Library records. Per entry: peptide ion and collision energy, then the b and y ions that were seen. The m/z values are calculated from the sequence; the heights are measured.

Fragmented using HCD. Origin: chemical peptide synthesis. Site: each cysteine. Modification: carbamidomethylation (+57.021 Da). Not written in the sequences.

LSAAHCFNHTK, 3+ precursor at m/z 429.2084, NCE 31
147.113, 300 <y(1)>
201.123, 162 <b(2)>
248.160, 163 <y(2)>
472.214, 466 <y(7)(2+)>
507.732, 239 <y(8)(2+)>
543.251, 384 <y(9)(2+)>
586.767, 1000 <y(10)(2+)>
806.361, 296 <y(6)>

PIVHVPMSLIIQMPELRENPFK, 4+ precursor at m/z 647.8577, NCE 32
147.113, 411 <y(1)>
211.144, 454 <b(2)>
310.213, 180 <b(3)>
431.236, 256 <b(8)(2+)>
447.271, 277 <b(4)>
544.320, 191 <b(10)(2+)>
546.340, 728 <b(5)>
565.304, 530 <y(9)(2+)>
630.824, 435 <y(10)(2+)>
694.853, 401 <y(11)(2+)>
751.395, 1000 <y(12)(2+)>
760.406, 219 <y(19)(3+)>
807.937, 588 <y(13)(2+)>
861.465, 242 <b(8)>
903.505, 246 <y(7)>
974.549, 496 <b(9)>
1129.600, 407 <y(9)>

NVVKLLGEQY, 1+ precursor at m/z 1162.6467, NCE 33
214.119, 617 <b(2)>
310.140, 71 <y(2)>
313.187, 669 <b(3)>
441.282, 180 <b(4)>
496.204, 24 <y(4)>
554.366, 1000 <b(5)>
609.288, 48 <y(5)>
667.450, 499 <b(6)>
722.372, 85 <y(6)>
724.472, 114 <b(7)>
850.467, 361 <y(7)>
853.514, 149 <b(8)>
949.535, 128 <y(8)>
981.573, 136 <b(9)>

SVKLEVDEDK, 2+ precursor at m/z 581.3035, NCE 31
147.113, 134 <y(1)>
187.108, 128 <b(2)>
262.140, 275 <y(2)>
315.203, 64 <b(3)>
391.182, 142 <y(3)>
428.287, 204 <b(4)>
488.253, 976 <y(8)(2+)>
506.209, 153 <y(4)>
537.787, 71 <y(9)(2+)>
557.329, 74 <b(5)>
605.278, 232 <y(5)>
656.398, 44 <b(6)>
734.320, 555 <y(6)>
771.425, 64 <b(7)>
847.404, 1000 <y(7)>
900.467, 37 <b(8)>
975.499, 502 <y(8)>
1015.494, 61 <b(9)>

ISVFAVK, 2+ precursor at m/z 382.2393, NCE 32
147.113, 373 <y(1)>
201.123, 217 <b(2)>
246.181, 471 <y(2)>
282.181, 23 <y(5)(2+)>
317.218, 350 <y(3)>
464.287, 448 <y(4)>
563.355, 314 <y(5)>
650.387, 1000 <y(6)>

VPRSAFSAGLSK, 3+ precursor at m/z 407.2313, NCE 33
147.113, 301 <y(1)>
197.128, 21 <b(2)>
234.145, 729 <y(2)>
256.153, 20 <b(5)(2+)>
347.229, 102 <y(3)>
353.230, 21 <b(3)>
404.250, 459 <y(4)>
440.262, 55 <b(4)>
475.287, 269 <y(5)>
511.299, 325 <b(5)>
537.291, 24 <b(11)(2+)>
560.809, 1000 <y(11)(2+)>
562.320, 363 <y(6)>
658.367, 166 <b(6)>
709.388, 42 <y(7)>
745.399, 80 <b(7)>
867.457, 29 <y(9)>
873.458, 28 <b(9)>

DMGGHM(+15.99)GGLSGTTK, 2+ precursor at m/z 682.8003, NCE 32
147.113, 503 <y(1)>
247.075, 117 <b(2)>
248.160, 607 <y(2)>
304.096, 70 <b(3)>
349.208, 132 <y(3)>
406.230, 294 <y(4)>
493.262, 366 <y(5)>
498.177, 690 <b(5)>
502.745, 669 <y(10)(2+)>
508.700, 56 <b(11)(2+)>
531.256, 331 <y(11)(2+)>
559.767, 1000 <y(12)(2+)>
606.346, 97 <y(6)>
625.287, 650 <y(13)(2+)>
645.212, 247 <b(6)>
663.367, 136 <y(7)>
720.389, 995 <y(8)>
759.255, 83 <b(8)>
867.424, 519 <y(9)>
872.339, 204 <b(9)>
1016.392, 73 <b(11)>
1117.440, 82 <b(12)>
1118.526, 293 <y(12)>

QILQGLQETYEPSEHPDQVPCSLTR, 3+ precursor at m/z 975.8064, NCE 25
175.119, 130 <y(1)>
242.150, 873 <b(2)>
355.234, 397 <b(3)>
483.293, 215 <b(4)>
540.314, 155 <b(5)>
586.790, 75 <y(10)(2+)>
653.398, 74 <b(6)>
655.320, 120 <y(11)(2+)>
719.841, 67 <y(12)(2+)>
733.366, 424 <y(6)>
781.457, 62 <b(7)>
811.883, 1000 <y(14)(2+)>
832.435, 91 <y(7)>
876.404, 216 <y(15)(2+)>
877.423, 55 <b(15)(2+)>
910.499, 98 <b(8)>
957.936, 305 <y(16)(2+)>
960.493, 126 <y(8)>
1008.460, 550 <y(17)(2+)>
1072.981, 498 <y(18)(2+)>
1075.520, 47 <y(9)>
1137.011, 518 <y(19)(2+)>
1172.573, 457 <y(10)>
1174.610, 100 <b(10)>
1193.553, 271 <y(20)(2+)>
1222.063, 830 <y(21)(2+)>
1286.093, 301 <y(22)(2+)>
1309.632, 82 <y(11)>
1325.626, 53 <b(23)(2+)>
1342.635, 339 <y(23)(2+)>
1622.759, 105 <y(14)>

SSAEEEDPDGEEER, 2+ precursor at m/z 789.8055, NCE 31
175.071, 51 <b(2)>
175.119, 75 <y(1)>
246.108, 70 <b(3)>
304.162, 63 <y(2)>
375.151, 176 <b(4)>
416.178, 83 <y(7)(2+)>
433.204, 64 <y(3)>
504.194, 49 <b(5)>
619.268, 179 <y(5)>
734.295, 77 <y(6)>
831.348, 1000 <y(7)>
946.375, 339 <y(8)>
1075.417, 332 <y(9)>
1204.460, 269 <y(10)>

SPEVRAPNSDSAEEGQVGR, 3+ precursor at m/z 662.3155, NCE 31
175.119, 219 <y(1)>
185.092, 314 <b(2)>
232.140, 318 <y(2)>
314.135, 251 <b(3)>
331.209, 219 <y(3)>
426.222, 148 <b(8)(2+)>
459.267, 106 <y(4)>
516.289, 913 <y(5)>
527.252, 479 <b(10)(2+)>
569.304, 211 <b(5)>
570.768, 190 <b(11)(2+)>
606.286, 151 <b(12)(2+)>
640.341, 210 <b(6)>
645.331, 775 <y(6)>
670.807, 146 <b(13)(2+)>
673.303, 104 <y(13)(2+)>
774.374, 1000 <y(7)>
786.872, 281 <y(15)(2+)>
836.406, 372 <y(16)(2+)>
845.411, 492 <y(8)>
851.437, 250 <b(8)>
900.927, 588 <y(17)(2+)>
932.443, 503 <y(9)>
949.454, 117 <y(18)(2+)>
1047.470, 151 <y(10)>
1053.496, 251 <b(10)>
1140.528, 133 <b(11)>
1211.565, 151 <b(12)>

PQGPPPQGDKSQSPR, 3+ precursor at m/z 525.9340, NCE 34
175.119, 22 <y(1)>
226.119, 514 <b(2)>
272.172, 45 <y(2)>
283.140, 214 <b(3)>
287.651, 22 <y(5)(2+)>
351.698, 61 <y(6)(2+)>
359.204, 74 <y(3)>
380.193, 143 <b(4)>
409.212, 14 <y(7)(2+)>
437.723, 42 <y(8)(2+)>
477.246, 122 <b(5)>
487.262, 71 <y(4)>
501.752, 26 <y(9)(2+)>
501.754, 26 <b(10)(2+)>
550.278, 375 <y(10)(2+)>
574.294, 277 <y(5)>
574.298, 277 <b(6)>
598.805, 988 <y(11)(2+)>
647.331, 576 <y(12)(2+)>
675.842, 1000 <y(13)(2+)>
702.389, 186 <y(6)>
739.871, 107 <y(14)(2+)>
817.416, 53 <y(7)>
874.438, 257 <y(8)>
1002.496, 71 <y(9)>
1002.500, 71 <b(10)>
1099.549, 405 <y(10)>
1196.602, 447 <y(11)>
1293.655, 6 <y(12)>

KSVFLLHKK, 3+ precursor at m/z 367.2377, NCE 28
147.113, 1000 <y(1)>
206.637, 105 <y(3)(2+)>
263.179, 46 <y(4)(2+)>
275.208, 444 <y(2)>
315.203, 72 <b(3)>
393.255, 359 <y(6)(2+)>
412.267, 683 <y(3)>
442.789, 198 <y(7)(2+)>
462.271, 257 <b(4)>
477.300, 116 <b(8)(2+)>
486.305, 387 <y(8)(2+)>
525.351, 526 <y(4)>
575.355, 154 <b(5)>
638.435, 327 <y(5)>
785.503, 719 <y(6)>
825.498, 77 <b(7)>

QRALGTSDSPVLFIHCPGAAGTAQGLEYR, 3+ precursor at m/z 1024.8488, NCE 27
175.119, 23 <y(1)>
285.167, 13 <b(2)>
338.182, 67 <y(2)>
507.254, 34 <b(10)(2+)>
556.788, 89 <b(11)(2+)>
613.330, 125 <b(12)(2+)>
637.330, 40 <y(5)>
645.826, 50 <y(13)(2+)>
686.865, 152 <b(13)(2+)>
725.841, 98 <y(14)(2+)>
743.407, 55 <b(14)(2+)>
765.389, 30 <y(6)>
794.370, 230 <y(15)(2+)>
811.936, 311 <b(15)(2+)>
829.416, 151 <b(8)>
836.426, 34 <y(7)>
850.912, 51 <y(16)(2+)>
891.951, 600 <b(16)(2+)>
916.448, 58 <b(9)>
924.446, 60 <y(17)(2+)>
937.474, 20 <y(8)>
968.989, 24 <b(18)(2+)>
980.989, 22 <y(18)(2+)>
994.495, 124 <y(9)>
1004.507, 73 <b(19)(2+)>
1013.501, 30 <b(10)>
1040.026, 53 <b(20)(2+)>
1065.532, 89 <y(10)>
1112.569, 81 <b(11)>
1122.565, 128 <y(21)(2+)>
1136.569, 38 <y(11)>
1154.579, 26 <b(23)(2+)>
1193.591, 55 <y(12)>
1218.608, 17 <b(24)(2+)>
1225.654, 103 <b(12)>
1290.644, 1000 <y(13)>
1302.629, 22 <y(25)(2+)>
1368.182, 41 <b(27)(2+)>
1372.722, 114 <b(13)>
1394.690, 23 <y(27)(2+)>
1450.674, 277 <y(14)>
1485.806, 215 <b(14)>
1587.733, 181 <y(15)>
1622.865, 48 <b(15)>
1700.817, 35 <y(16)>
1782.896, 17 <b(16)>
1847.886, 21 <y(17)>

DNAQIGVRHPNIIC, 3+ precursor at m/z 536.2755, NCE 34
179.048, 1000 <y(1)>
230.077, 125 <b(2)>
292.133, 63 <y(2)>
301.114, 52 <b(3)>
429.173, 30 <b(4)>
496.257, 12 <b(9)(2+)>
533.285, 9 <y(9)(2+)>
544.783, 15 <b(10)(2+)>
589.827, 11 <y(10)(2+)>
601.805, 216 <b(11)(2+)>
616.312, 10 <y(5)>
653.856, 6 <y(11)(2+)>
658.347, 127 <b(12)(2+)>
689.375, 24 <y(12)(2+)>
698.347, 4 <b(7)>
714.889, 17 <b(13)(2+)>
854.448, 8 <b(8)>
909.472, 2 <y(7)>
991.507, 25 <b(9)>